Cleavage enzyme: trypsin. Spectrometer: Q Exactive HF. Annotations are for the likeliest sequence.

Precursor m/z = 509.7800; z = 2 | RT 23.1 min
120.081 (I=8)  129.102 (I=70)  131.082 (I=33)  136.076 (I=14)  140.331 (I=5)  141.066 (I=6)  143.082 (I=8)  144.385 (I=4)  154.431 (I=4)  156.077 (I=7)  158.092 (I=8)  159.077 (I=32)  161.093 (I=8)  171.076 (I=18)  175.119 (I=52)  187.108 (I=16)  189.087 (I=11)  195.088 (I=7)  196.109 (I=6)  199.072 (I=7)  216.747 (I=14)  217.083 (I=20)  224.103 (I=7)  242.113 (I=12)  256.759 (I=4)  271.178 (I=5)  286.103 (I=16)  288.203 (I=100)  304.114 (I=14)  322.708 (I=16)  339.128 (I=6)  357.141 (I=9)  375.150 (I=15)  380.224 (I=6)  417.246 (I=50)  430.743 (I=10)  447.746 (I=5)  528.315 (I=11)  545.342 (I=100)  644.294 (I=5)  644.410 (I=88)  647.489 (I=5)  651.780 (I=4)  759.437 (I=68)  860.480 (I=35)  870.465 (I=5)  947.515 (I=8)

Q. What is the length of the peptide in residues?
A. Peptide length = 9 residues.

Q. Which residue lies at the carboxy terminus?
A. R = arginine.

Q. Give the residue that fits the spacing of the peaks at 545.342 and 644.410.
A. The residue matching the gap of 99.068 is valine (V), residue mass 99.068.

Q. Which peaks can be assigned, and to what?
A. {"y2": 288.203, "y4": 545.342, "y5": 644.410, "y6": 759.437, "y1": 175.119, "y3": 417.246, "y7": 860.480, "a2": 131.082, "b2": 159.077, "int. TD": 217.083, "int. ST-H2O": 171.076, "int. STD-H2O": 286.103, "y5^2": 322.708, "b4": 375.150, "int. STD": 304.114, "b3-H2O": 242.113, "int. ST": 189.087, "y4-NH3": 528.315, "y7^2": 430.743, "b4-H2O": 357.141, "y8": 947.515, "y1-NH3": 158.092, "int. ST-CO": 161.093, "int. TD-H2O": 199.072, "b2-H2O": 141.066, "y6^2": 380.224, "y2-NH3": 271.178}

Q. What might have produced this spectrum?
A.
1. ASTDVKELR [secure]

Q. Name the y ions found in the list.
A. y1, y2, y3, y4, y5, y6, y7 and y8.